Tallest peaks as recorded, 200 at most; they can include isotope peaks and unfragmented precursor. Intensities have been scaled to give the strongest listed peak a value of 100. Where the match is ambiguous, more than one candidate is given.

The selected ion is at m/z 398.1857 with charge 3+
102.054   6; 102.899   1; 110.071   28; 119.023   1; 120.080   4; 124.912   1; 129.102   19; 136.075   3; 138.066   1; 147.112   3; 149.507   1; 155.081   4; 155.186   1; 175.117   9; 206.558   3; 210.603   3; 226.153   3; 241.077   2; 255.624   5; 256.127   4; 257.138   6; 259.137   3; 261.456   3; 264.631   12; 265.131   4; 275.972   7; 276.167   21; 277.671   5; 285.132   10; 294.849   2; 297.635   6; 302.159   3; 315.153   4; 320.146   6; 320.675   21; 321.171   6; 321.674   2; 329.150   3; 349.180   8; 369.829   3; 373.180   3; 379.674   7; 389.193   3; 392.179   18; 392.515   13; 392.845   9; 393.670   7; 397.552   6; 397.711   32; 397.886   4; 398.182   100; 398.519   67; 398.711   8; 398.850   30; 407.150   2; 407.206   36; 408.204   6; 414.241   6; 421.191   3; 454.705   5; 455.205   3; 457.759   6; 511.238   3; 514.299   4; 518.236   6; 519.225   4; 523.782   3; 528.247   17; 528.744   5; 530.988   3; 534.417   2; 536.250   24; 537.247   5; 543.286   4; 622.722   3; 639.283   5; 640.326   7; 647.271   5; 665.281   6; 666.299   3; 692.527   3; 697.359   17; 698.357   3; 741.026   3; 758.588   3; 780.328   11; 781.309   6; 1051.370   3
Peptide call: HFKDEEMTR
Estimated probability: 99%
Lower-ranked matches: n/a
Monoisotopic mass: 1191.5343 Da | Error: +0.8 ppm | Bonds covered: 7 of 8 | Neutral mass: 1191.535 Da | Residues the ladder does not order: H1-F2
Peak annotations: 398.182 parent(3+) | 398.519 parent(3+)+i | 407.206 y3 | 398.850 parent(3+)+2i | 110.071 Imm-H | 536.250 y4 | 276.167 y2 | 392.179 parent-H2O(3+) | 528.247 b4 | 392.515 parent-H2O(3+)+i | 264.631 b4(2+) | 780.328 y6 | 285.132 b2 | 175.117 y1 | 393.670 b6(2+) | 665.281 y5 | 102.054 Imm-E | 518.236 y4-H2O | 257.138 a2 | 320.146 b5-H2O(2+) | 639.283 b5-H2O | 647.271 y5-H2O | 255.624 b4-H2O(2+) | 454.705 y7(2+) | 265.131 b4(2+)+i | 120.080 Imm-F | 519.225 y4-NH3 | 259.137 y2-NH3 | 389.193 y3-H2O | 329.150 b5(2+) | 511.238 b4-NH3 | 455.205 y7(2+)+i

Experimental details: The sample: run type: standard. Frag. method: HCD. Material: synthetic peptides.